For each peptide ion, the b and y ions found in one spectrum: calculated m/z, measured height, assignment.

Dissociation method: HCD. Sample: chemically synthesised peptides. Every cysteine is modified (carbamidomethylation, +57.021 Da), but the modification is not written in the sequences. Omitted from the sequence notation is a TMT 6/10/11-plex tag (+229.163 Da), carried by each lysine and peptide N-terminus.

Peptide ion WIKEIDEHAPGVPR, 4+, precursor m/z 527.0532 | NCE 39
(175.119,70) y1
(263.161,230) y5^2
(272.172,120) y2
(298.679,10) y6^2
(367.209,20) y7^2
(371.240,20) y3
(416.250,50) b1
(428.262,210) y4
(443.799,60) b3^2
(503.954,90) b8^3
(508.321,190) b4^2
(525.314,1000) y5
(529.334,30) b2
(564.863,60) b5^2
(596.352,170) y6
(622.376,880) b6^2
(686.897,680) b7^2
(733.410,20) y7
(755.427,30) b8^2

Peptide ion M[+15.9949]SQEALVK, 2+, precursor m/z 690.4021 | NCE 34
(376.276,1000) y1
(377.206,320) b1
(464.238,80) b2
(475.344,400) y2
(588.428,320) y3
(592.296,80) b3
(659.465,460) y4
(721.339,180) b4
(788.508,150) y5
(792.376,150) b5
(905.460,210) b6
(916.567,210) y6
(1003.599,390) y7

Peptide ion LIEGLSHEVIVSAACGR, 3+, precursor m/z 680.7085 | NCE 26
(175.119,20) y1
(232.140,10) y2
(343.254,20) b1
(392.171,30) y3
(463.208,80) y4
(490.292,210) b7^2
(534.245,120) y5
(554.814,1000) b8^2
(585.381,40) b3
(599.803,100) y11^2
(604.348,920) b9^2
(621.277,380) y6
(642.402,30) b4
(660.890,550) b10^2
(710.424,200) b11^2
(720.346,460) y7
(728.372,30) y14^2
(753.940,60) b12^2
(755.486,80) b5
(789.459,10) b13^2
(833.430,440) y8
(842.518,160) b6
(849.436,10) y16^2
(932.498,300) y9
(933.503,160) b16^2
(1061.541,150) y10
(1108.620,10) b8

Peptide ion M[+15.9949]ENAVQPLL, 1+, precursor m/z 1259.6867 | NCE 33
(245.186,90) y2
(342.239,150) y3
(377.206,140) b1
(470.297,80) y4
(506.248,150) b2
(620.291,270) b3
(691.328,700) b4
(790.397,890) b5
(918.455,1000) b6
(1015.508,30) b7
(1128.592,90) b8

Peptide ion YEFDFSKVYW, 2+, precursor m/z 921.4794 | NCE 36
(393.234,280) b1
(522.276,340) b2
(669.345,160) b3
(688.369,830) b7^2
(737.903,480) b8^2
(784.371,1000) b4
(819.434,360) b9^2
(824.487,130) y4
(911.519,180) y5
(931.440,220) b5
(1018.472,320) b6
(1058.587,350) y6
(1173.614,120) y7
(1320.683,310) y8
(1449.725,150) y9

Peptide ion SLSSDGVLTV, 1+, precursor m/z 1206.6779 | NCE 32
(317.202,260) b1
(430.286,300) b2
(517.318,290) b3
(604.350,140) b4
(719.377,1000) b5
(776.399,700) b6
(875.467,1000) b7
(988.551,590) b8
(1089.599,190) b9

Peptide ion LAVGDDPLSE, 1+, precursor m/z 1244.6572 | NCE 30
(343.254,210) b1
(414.291,330) b2
(445.229,60) y4
(513.360,300) b3
(570.381,70) b4
(685.408,350) b5
(800.435,1000) b6
(831.373,10) y8
(897.488,30) b7
(902.410,10) y9
(1010.572,60) b8
(1097.604,30) b9